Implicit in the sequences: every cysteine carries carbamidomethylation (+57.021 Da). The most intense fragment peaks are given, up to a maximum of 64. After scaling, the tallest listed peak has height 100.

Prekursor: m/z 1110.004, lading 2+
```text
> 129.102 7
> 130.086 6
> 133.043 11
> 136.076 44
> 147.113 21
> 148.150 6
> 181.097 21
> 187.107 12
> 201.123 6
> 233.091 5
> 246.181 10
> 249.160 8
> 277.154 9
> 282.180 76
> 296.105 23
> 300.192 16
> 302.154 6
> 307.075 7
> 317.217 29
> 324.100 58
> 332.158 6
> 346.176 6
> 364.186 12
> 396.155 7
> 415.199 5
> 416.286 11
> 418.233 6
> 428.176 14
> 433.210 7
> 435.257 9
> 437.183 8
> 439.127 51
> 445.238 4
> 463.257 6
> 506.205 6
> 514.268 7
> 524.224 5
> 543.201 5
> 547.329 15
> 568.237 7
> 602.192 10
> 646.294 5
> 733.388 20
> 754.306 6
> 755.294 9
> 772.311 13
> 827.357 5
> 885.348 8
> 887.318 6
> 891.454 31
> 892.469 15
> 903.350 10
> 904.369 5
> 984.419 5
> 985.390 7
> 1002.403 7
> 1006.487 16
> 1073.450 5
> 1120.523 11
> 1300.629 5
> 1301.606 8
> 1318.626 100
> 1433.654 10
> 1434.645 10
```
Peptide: VSLYCYDPTNDGTGEMVAVK
Confidence: 99%
Runners-up: nothing close
Mods: only the fixed ones | Calculated monoisotopic mass: 2217.9922 Da | Share of listed intensity explained: 76% | Stretches of unproven order: V1-S2, C5-Y6, P8-T9, G12-T13, G14-E15
What each peak is: 129.102 y1-H2O, 130.086 y1-NH3, 133.043 immonium C(cam), 136.076 immonium Y, 147.113 y1, 187.107 b2, 201.123 internal SL, 246.181 y2, 249.160 internal LY-CO, 277.154 internal LY, 282.180 b3-H2O, 296.105 internal YC-CO, 300.192 b3, 302.154 internal MVA, 317.217 y3, 324.100 internal YC, 346.176 internal SLY-H2O, 364.186 internal SLY, 416.286 y4, 428.176 internal DPTN, 435.257 a4, 437.183 internal LYC, 439.127 internal CYD, 445.238 b4-H2O, 463.257 b4, 547.329 y5, 602.192 internal YCYD, 733.388 y7, 891.454 y9, 1006.487 y10, 1120.523 y11, 1300.629 y13-H2O, 1301.606 y13-NH3, 1318.626 y13, 1433.654 y14

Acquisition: The protease here was trypsin. Instrument for these spectra: Orbitrap Fusion Lumos.